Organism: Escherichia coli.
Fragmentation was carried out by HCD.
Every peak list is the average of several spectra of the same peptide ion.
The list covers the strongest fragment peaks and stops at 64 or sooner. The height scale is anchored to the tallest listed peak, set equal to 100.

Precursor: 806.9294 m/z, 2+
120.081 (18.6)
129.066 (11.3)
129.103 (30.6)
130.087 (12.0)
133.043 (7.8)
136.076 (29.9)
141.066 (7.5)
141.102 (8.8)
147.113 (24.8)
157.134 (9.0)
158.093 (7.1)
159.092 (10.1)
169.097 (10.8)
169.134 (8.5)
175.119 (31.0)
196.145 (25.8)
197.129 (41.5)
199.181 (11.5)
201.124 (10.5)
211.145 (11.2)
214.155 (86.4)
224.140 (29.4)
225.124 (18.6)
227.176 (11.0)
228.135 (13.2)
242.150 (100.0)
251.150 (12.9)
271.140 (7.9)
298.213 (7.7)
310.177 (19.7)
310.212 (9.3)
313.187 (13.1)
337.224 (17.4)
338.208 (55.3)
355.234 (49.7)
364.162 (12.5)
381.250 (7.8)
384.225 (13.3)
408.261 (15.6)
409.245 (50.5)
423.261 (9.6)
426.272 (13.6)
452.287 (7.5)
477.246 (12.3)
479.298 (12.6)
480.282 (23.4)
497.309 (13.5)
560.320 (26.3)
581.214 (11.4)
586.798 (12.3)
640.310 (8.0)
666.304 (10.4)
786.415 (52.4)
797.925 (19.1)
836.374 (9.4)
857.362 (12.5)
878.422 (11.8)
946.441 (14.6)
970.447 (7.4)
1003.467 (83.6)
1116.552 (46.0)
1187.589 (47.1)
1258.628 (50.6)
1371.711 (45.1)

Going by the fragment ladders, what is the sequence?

The uncharged mass of the precursor at m/z 806.9294 (2+) is 1611.844 Da.

From the C-terminus, the y series, with water plus one proton (19.018) as its origin:
y1 147.113: +128.095 = K
y2 310.177: +163.064 = Y
y3 423.261: +113.084 = L/I
y4 560.320: +137.059 = H
y6 786.415: +226.095 = maybe E + P; order not shown
y 946.441: +160.026 = maybe C + G; order not shown
y 1003.467: +57.026 = G
y 1116.552: +113.085 = L/I
y 1187.589: +71.037 = A
y 1258.628: +71.039 = A
y 1371.711: +113.083 = L/I
Last y -> MH+ (whole peptide): 241.14 = maybe L/I + Q; order not shown

b ladder from the N-terminus, baseline proton = 1.007:
b2 242.150: +241.143 = maybe L/I + Q; order not shown
b3 355.234: +113.084 = L/I
b4 426.272: +71.038 = A
b5 497.309: +71.037 = A

The steps fix [gap 241.143]LAALG[gap 160.026][gap 226.095]HLYK, where a mass stands for residues that they leave open. L stands for leucine or isoleucine, which have the same mass.

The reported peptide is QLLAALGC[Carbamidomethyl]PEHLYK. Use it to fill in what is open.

QL accounts for the 241.143 gap (calc. 241.143).
C[Carbamidomethyl] accounts for the 160.026 gap (calc. 160.031).
PE accounts for the 226.095 gap (calc. 226.095).
Total: 1611.844 Da calculated, 1611.844 Da from the precursor.

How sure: 0.99
Matched peaks: 129.103 y1-H2O, 130.087 y1-NH3, 133.043 C(cam) immonium, 136.076 Y immonium, 147.113 y1, 199.181 int LL-CO, 214.155 a2, 224.140 b2-H2O, 225.124 b2-NH3, 227.176 int LL, 242.150 b2, 251.150 int HL, 298.213 int LLA, 310.177 y2, 313.187 int AALG, 337.224 b3-H2O, 338.208 b3-NH3, 355.234 b3, 364.162 int PEH, 408.261 b4-H2O, 409.245 b4-NH3, 423.261 y3, 426.272 b4, 477.246 int PEHL, 479.298 b5-H2O, 480.282 b5-NH3, 497.309 b5, 560.320 y4, 586.798 b11-H2O²⁺, 640.310 int PEHLY, 786.415 y6, 797.925 prec-H2O²⁺, 946.441 y7, 1003.467 y8, 1116.552 y9, 1187.589 y10, 1258.628 y11, 1371.711 y12